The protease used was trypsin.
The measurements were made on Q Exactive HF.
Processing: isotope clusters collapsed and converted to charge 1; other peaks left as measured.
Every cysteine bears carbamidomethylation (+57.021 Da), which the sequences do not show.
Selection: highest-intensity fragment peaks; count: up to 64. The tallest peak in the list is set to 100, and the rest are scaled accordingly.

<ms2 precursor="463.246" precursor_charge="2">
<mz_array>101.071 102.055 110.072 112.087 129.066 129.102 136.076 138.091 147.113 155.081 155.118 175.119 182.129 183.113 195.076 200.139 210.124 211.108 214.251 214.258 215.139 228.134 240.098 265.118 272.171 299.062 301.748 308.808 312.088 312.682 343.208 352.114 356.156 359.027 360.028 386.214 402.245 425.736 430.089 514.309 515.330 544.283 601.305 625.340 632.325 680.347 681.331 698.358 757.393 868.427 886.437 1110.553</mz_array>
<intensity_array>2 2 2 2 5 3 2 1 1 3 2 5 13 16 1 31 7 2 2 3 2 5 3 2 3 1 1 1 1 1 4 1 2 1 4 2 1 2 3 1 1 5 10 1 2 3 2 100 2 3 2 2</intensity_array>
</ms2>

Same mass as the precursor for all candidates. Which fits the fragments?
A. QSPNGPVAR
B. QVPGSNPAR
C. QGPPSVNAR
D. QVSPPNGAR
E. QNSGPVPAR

B (QVPGSNPAR).

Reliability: good, 95%
Interpreted peaks:
| m/z | ion |
|---|---|
| 101.071 | a1 |
| 112.087 | imm R-NH3 |
| 155.081 | internal-PG |
| 175.119 | y1 |
| 200.139 | a2 |
| 210.124 | b2-H2O |
| 211.108 | b2-NH3 |
| 228.134 | b2 |
| 343.208 | y3 |
| 356.156 | internal-PGSN |
| 544.283 | y5 |
| 601.305 | y6 |
| 681.331 | y7-NH3 |
| 698.358 | y7 |